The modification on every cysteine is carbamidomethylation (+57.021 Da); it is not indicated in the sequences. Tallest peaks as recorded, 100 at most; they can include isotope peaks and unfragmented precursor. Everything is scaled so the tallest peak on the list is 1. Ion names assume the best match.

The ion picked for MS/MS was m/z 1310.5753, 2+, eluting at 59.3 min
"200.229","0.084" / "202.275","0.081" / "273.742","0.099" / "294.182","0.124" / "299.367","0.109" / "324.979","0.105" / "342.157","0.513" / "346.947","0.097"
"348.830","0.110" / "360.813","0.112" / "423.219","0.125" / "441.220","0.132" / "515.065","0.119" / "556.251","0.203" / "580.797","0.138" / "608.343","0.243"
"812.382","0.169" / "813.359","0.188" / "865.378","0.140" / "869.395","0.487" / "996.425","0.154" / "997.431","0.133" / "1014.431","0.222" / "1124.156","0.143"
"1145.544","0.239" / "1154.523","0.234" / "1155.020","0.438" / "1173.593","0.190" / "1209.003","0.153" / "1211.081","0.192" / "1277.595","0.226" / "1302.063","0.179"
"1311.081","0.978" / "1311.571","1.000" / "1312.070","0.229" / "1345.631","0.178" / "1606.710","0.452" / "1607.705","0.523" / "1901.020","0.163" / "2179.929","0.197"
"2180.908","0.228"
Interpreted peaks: 294.182 = y2 +FK, 423.219 = y3 +E, 812.382 = y7, 869.395 = y8 +G, 1606.710 = y14, 2179.929 = y19, 342.157 = b3 +FGH, 441.220 = b4 +V, 556.251 = b5 +D, 813.359 = b7 +QE, 1014.431 = b9 +NS, 996.425 = b9-18, 1302.063 = precursor-17^2+, 997.431 = b9-18 isotope, 1607.705 = y14 isotope
Top candidate: FGHVDQENSPSFMFQGSSNTEFK (prob. 0.90)
Modifications: none
Formula: C115H162N30O39S
Calculated monoisotopic mass: 2619.1336 Da
Error: +0.9 ppm
Share of listed intensity explained: 39%
Bonds covered: 9 of 22
Source protein: E3 SUMO-protein ligase RanBP2 (RANBP2, P49792)
Order not fixed by the main ion series: F1-H3, Q6-E7, N8-S9, P10-Q15, S17-T20, F22-K23

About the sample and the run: Origin (species): Homo sapiens. Sample conditions: strain: U2OS; treatment: hydroxyurea; time: 24 h; extract: His10-SUMO-2 conjugate purification (denaturing). The proteins were cleaved with trypsin. Fragmentation technique: HCD.